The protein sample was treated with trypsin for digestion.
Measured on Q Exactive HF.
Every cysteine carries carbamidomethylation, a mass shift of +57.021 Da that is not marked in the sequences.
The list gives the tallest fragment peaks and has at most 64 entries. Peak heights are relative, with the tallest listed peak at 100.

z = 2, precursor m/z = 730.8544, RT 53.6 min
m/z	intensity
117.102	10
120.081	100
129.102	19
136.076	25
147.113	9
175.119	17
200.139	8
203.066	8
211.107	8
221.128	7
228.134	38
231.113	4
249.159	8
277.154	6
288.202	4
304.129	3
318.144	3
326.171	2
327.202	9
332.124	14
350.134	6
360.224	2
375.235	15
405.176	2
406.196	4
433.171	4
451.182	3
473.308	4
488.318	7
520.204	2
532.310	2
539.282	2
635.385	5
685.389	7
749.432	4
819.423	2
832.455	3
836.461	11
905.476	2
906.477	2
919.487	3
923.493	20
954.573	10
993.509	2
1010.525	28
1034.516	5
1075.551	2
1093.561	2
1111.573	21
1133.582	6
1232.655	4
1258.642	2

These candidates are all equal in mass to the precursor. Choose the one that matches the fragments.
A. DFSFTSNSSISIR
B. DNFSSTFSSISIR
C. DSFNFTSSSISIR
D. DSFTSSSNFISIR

Selected: D, DSFTSSSNFISIR. Matched b and y ions stand at 6 for A, 4 for B, 8 for C and 14 for D.

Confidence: 99%
Peak identities:
120.08 → Imm-F
175.12 → y1
203.07 → b2
288.20 → y2
332.12 → b3-H2O
350.13 → b3
375.24 → y3
433.17 → b4-H2O
451.18 → b4
488.32 → y4
520.20 → b5-H2O
635.39 → y5
749.43 → y6
836.46 → y7
905.48 → y8-H2O
906.48 → y8-H2O M+1
923.49 → y8
1010.53 → y9
1093.56 → y10-H2O
1111.57 → y10
1258.64 → y11